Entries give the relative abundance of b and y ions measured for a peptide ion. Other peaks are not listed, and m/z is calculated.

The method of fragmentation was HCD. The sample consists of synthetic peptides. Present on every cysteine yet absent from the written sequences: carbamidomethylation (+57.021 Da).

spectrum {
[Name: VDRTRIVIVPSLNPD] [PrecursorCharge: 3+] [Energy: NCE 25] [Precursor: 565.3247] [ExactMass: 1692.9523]
Ion m/z,rel_int,assignment
134.045,45,y1
231.098,4519,y2
345.140,175,y3
477.298,21,b8++
526.832,258,b9++
618.875,583,b11++
675.417,1608,b12++
732.438,9999,b13++
1052.657,22,b9
}

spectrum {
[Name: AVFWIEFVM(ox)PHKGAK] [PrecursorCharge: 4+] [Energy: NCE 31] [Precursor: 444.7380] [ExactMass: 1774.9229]
Ion m/z,rel_int,assignment
147.113,1542,y1
171.113,3401,b2
218.150,397,y2
270.666,271,y5++
275.171,1527,y3
318.181,3759,b3
319.193,1869,y6++
344.188,369,y9+++
392.710,3130,y7++
403.266,1699,y4
442.245,2776,y8++
504.261,2350,b4
515.779,4414,y9++
540.325,2001,y5
580.300,2231,y10++
617.345,549,b5
636.842,1649,y11++
637.378,9999,y6
729.882,259,y12++
746.387,173,b6
784.413,2158,y7
803.416,171,y13++
883.482,887,y8
1030.550,514,y9
1159.593,190,y10
}

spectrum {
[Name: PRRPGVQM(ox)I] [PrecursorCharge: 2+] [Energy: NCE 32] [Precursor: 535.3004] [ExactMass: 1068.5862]
Ion m/z,rel_int,assignment
132.102,2307,y1
254.161,3598,b2
279.137,2905,y2
332.206,4035,b6++
396.235,9149,b7++
410.262,9999,b3
469.753,8153,b8++
660.339,7397,y6
}

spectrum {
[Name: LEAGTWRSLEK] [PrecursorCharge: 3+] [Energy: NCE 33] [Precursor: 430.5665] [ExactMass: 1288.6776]
Ion m/z,rel_int,assignment
147.113,9595,y1
243.134,5760,b2
409.730,1813,y6++
460.253,1097,y7++
488.764,3294,y8++
524.283,9999,y9++
572.293,1509,b10++
588.804,3535,y10++
818.452,2044,y6
901.453,3414,b8
976.521,1521,y8
}

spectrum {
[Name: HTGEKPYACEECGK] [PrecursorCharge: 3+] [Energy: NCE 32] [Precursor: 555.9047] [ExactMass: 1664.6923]
Ion m/z,rel_int,assignment
147.113,2688,y1
204.134,3337,y2
239.114,7470,b2
325.666,1361,b6++
364.165,4670,y3
407.198,1671,b7++
425.178,1931,b4
493.208,1579,y4
553.273,3899,b5
557.221,5234,y9++
621.268,2386,y10++
622.250,1886,y5
651.775,2025,b11++
714.300,5678,y12++
764.824,9999,y13++
782.281,4548,y6
853.318,6742,y7
1016.381,2225,y8
1113.434,6757,y9
}